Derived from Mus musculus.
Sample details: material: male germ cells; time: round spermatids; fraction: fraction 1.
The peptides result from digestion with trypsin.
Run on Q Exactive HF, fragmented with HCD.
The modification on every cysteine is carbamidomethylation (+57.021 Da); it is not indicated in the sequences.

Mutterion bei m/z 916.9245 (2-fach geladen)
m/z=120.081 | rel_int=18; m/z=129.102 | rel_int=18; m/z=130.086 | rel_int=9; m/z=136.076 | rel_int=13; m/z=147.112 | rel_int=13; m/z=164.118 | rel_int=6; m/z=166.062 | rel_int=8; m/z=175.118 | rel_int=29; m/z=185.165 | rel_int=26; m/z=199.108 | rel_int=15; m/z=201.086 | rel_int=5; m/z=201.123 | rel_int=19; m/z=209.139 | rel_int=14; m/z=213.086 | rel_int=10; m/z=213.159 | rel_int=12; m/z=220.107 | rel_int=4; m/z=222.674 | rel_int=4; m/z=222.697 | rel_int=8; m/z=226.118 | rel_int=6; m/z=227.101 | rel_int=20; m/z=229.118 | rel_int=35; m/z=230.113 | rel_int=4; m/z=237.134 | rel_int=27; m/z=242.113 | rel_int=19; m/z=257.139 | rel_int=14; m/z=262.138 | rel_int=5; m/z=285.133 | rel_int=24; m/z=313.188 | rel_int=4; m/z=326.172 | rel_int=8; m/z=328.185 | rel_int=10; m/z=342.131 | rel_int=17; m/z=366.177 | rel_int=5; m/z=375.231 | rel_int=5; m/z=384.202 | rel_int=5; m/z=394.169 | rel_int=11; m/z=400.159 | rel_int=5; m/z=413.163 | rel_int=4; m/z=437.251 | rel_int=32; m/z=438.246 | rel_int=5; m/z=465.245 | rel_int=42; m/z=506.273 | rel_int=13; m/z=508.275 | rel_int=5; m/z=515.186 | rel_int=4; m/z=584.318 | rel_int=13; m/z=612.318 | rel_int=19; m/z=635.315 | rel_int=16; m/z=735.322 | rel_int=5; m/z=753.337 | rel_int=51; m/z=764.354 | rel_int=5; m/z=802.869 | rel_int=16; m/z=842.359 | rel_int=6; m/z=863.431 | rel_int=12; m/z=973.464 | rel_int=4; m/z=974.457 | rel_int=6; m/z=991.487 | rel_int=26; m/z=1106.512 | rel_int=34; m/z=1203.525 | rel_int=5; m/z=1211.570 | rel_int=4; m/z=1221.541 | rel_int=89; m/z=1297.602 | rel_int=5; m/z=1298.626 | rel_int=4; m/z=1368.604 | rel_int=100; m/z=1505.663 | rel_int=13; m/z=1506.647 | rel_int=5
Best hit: VEVHFN(+0.98)DQVEEMSIR
Estimated confidence: almost certain, 99%
Modified residues: deamidation on N6
Elemental formula: C78H121N21O28S
Calculated monoisotopic mass: 1831.8411 Da
Error: -3.6 ppm
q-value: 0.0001
Protein: Tubulin-specific chaperone cofactor E-like protein (Tbcel, Q8C5W3)
Protein positions: 346-360
Order taken from the database: V1-E2, S13-I14
Fragment matches:
1368.604  y11
1221.541  y10
753.337  y12++
465.245  b4
229.118  b2
1106.512  y9
437.251  a4
175.118  y1
237.134  VH internal
991.487  y8
285.133  HF internal
612.318  b5
201.123  a2
120.081  Imm-F
802.869  y13++
635.315  y5
257.139  HF-CO internal
209.139  VH-CO internal
506.273  y4
584.318  a5
1505.663  y12
863.431  y7
328.185  b3
974.457  y8-NH3
842.359  b7
366.177  EVH internal
400.159  HFN(+0.98) internal
375.231  y3
764.354  y6
384.202  VHF internal
1203.525  y10-H2O
515.186  HFN(+0.98)D internal
973.464  y8-H2O